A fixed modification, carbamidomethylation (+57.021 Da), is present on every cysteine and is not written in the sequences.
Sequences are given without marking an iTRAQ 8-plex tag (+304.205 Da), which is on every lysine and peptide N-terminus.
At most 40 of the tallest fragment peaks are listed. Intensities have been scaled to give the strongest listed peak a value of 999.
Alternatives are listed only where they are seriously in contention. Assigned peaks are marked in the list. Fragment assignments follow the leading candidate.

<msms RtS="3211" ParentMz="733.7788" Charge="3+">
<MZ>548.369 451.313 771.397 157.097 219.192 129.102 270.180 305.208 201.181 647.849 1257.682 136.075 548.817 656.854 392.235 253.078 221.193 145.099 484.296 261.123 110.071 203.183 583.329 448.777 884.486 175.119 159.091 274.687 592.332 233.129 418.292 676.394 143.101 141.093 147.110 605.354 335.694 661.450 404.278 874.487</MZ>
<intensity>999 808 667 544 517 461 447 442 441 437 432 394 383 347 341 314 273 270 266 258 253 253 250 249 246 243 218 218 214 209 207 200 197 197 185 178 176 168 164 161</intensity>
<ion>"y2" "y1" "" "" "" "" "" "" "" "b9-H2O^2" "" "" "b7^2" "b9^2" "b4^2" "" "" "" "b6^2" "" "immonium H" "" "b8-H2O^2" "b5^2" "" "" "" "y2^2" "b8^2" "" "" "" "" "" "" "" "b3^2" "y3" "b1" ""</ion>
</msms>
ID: VHELLAESEIILPK
ID confidence: 99%
Modified residues: only the fixed ones | Formula: C87[13C]14H171N23[15N]2O28 | Precursor error: +0.5 ppm | Matched intensity: 40% | Bonds covered: 11 of 13 | Species: Penaeus vannamei | Precursor neutral mass: 2198.315 Da | Stretches of unproven order: H2-E3

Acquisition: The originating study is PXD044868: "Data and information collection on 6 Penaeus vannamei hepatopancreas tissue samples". Sample origin: Penaeus vannamei. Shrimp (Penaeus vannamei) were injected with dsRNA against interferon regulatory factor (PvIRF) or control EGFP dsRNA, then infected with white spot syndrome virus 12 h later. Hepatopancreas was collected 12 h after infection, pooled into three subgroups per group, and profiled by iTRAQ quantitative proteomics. For digestion, trypsin was used. The peptides were measured on Q Exactive HF.